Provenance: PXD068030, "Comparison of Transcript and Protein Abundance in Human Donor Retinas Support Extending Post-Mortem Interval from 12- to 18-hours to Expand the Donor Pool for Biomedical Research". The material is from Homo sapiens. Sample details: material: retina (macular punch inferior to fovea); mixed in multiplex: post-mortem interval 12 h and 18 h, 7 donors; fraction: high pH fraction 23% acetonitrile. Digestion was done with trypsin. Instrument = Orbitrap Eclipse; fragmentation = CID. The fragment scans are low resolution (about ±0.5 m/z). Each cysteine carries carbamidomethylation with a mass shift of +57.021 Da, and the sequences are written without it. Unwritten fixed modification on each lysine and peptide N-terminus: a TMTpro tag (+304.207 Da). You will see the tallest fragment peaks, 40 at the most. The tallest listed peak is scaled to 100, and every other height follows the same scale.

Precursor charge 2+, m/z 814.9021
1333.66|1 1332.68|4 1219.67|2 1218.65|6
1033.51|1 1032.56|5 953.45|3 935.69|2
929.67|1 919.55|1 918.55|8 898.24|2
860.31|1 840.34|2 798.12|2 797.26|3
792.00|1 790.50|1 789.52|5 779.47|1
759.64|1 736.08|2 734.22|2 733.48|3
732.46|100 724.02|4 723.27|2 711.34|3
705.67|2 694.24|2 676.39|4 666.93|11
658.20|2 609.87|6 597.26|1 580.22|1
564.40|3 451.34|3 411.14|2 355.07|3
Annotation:
* 411.14 = y3 +NMF
* 597.26 = y4 +W
* 711.34 = y5 +N
* 840.34 = y6 +E
* 953.45 = y7 +L
* 676.39 = b3 +EEI
* 789.52 = b4 +L
* 918.55 = b5 +E
* 1032.56 = b6 +N
* 1218.65 = b7 +W
* 1332.68 = b8 +N
* 666.93 = b8 2+
* 790.50 = b4 isotope
* 919.55 = b5 isotope
* 1033.51 = b6 isotope
* 1219.67 = b7 isotope
* 1333.66 = b8 isotope
Best hit: EEILENWNMF - 99%
Formula: C68[13C]7H110N14[15N]2O22S | Backbone bonds with an ion: 6 of 9 | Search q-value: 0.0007 | Protein: Reticulocalbin-1 (RCN1, Q15293) | Position in protein: 303-312 | Taxon: Homo sapiens | Precursor neutral mass: 1627.790 Da | Peptide ends: one end was not made by the enzyme